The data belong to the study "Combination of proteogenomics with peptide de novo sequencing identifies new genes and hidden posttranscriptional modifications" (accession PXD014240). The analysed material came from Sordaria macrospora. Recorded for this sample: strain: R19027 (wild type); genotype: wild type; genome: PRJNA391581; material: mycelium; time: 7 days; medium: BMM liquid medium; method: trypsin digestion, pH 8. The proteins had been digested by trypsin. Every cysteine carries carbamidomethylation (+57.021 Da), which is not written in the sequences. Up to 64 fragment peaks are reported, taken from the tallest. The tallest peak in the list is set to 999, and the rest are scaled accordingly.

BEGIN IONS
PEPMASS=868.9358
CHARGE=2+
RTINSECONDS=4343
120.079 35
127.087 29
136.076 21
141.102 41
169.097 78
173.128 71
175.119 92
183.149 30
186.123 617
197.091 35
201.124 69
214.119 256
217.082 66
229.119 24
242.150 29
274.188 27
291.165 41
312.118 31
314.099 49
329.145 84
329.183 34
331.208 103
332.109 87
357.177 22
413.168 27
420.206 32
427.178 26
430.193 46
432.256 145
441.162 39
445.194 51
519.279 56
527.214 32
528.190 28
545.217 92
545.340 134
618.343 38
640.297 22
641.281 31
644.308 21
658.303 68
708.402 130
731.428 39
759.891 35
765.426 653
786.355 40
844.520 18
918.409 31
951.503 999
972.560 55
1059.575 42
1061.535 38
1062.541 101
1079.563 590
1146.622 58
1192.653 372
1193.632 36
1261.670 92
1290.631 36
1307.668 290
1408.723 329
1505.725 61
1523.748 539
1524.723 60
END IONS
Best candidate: NVDTDLQWGYLTGVR
Chance of being right: 0.99
Modified residues: none
Monoisotopic mass: 1735.8529 Da
Precursor error: +2.4 ppm
Termini: one end was not made by the enzyme
Order not shown by the fragments: N1-V2
Annotation:
ion	m/z
immonium Y	136.076
y1	175.119
a2	186.123
b2-NH3	197.091
internal DL-CO	201.124
b2	214.119
internal DT	217.082
internal DL	229.119
internal LQ	242.150
y2	274.188
b3-NH3	312.118
internal DTD-H2O	314.099
b3	329.145
y3	331.208
internal DTD	332.109
internal DLQ	357.177
b4-NH3	413.168
b4	430.193
y4	432.256
internal DTDL	445.194
b5-H2O	527.214
b5-NH3	528.190
b5	545.217
y5	545.340
b6-H2O	640.297
b6-NH3	641.281
b6	658.303
y6	708.402
y7	765.426
b7	786.355
y8	951.503
y9-NH3	1062.541
y9	1079.563
y10	1192.653
y11	1307.668
y12	1408.723
y13-H2O	1505.725
y13	1523.748